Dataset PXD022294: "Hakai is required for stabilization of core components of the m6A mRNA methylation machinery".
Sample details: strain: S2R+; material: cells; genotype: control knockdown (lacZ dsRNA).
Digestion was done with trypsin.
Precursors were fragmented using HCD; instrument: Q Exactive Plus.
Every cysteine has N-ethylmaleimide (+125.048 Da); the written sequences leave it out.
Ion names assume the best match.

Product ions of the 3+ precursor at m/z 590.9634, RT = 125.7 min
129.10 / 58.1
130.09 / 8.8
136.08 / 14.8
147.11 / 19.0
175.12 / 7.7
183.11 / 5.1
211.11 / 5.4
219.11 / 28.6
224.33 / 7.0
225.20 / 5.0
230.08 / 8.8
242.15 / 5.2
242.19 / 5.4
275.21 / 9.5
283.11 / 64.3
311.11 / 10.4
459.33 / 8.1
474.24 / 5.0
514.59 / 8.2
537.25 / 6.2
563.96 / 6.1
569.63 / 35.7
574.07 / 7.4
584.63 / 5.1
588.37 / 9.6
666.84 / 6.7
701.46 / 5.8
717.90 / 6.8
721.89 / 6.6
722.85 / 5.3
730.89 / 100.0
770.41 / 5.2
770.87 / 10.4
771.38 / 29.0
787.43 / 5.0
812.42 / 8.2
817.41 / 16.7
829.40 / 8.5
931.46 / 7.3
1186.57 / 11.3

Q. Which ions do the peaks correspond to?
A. 129.10 = y1-H2O | 130.09 = y1-NH3 | 136.08 = immonium Y | 147.11 = y1 | 242.19 = internal LK | 275.21 = y2 | 283.11 = a2 | 311.11 = b2 | 459.33 = y4 | 569.63 = p-CH4SO^3 | 588.37 = y5 | 701.46 = y6 | 721.89 = y12-H2O^2 | 730.89 = y12^2 | 812.42 = y13^2

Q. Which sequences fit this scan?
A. M(+15.99)YPDRDEFLEALKK
Chance of being right: 99%
Runners-up: -

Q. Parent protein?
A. Eukaryotic translation initiation factor 3 subunit A (eIF3a, Q9VN25), residues 756 to 769.

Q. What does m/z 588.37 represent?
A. The peak at m/z 588.37 is y5: the last 5 residues (EALKK), charge 1+.